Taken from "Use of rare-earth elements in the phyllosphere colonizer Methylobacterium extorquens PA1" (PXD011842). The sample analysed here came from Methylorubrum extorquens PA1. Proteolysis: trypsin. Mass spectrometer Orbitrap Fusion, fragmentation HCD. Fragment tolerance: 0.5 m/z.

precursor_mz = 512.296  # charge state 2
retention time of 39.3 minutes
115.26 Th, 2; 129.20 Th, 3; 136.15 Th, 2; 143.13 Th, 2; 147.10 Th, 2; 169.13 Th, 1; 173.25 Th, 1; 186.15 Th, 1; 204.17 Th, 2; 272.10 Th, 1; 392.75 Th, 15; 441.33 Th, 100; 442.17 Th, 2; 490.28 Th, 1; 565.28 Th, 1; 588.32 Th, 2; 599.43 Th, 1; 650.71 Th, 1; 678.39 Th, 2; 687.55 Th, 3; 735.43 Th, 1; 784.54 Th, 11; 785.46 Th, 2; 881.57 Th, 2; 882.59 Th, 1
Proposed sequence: AAPPVEAALGK [very strong]
Mods: none | Calculated monoisotopic mass: 1022.5760 Da | Intensity explained: 89% | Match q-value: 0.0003 | Observed mass: 1022.577 Da | Order not shown by the fragments: E6-L9, G10-K11
Fragment annotation: 115.26 -> a2, 129.20 -> y1-H2O, 143.13 -> b2, 186.15 -> y2-H2O, 204.17 -> y2, 392.75 -> y8 2+, 441.33 -> y9 2+, 588.32 -> y6, 687.55 -> y7, 784.54 -> y8, 785.46 -> y8 iso1, 881.57 -> y9, 882.59 -> y9 iso1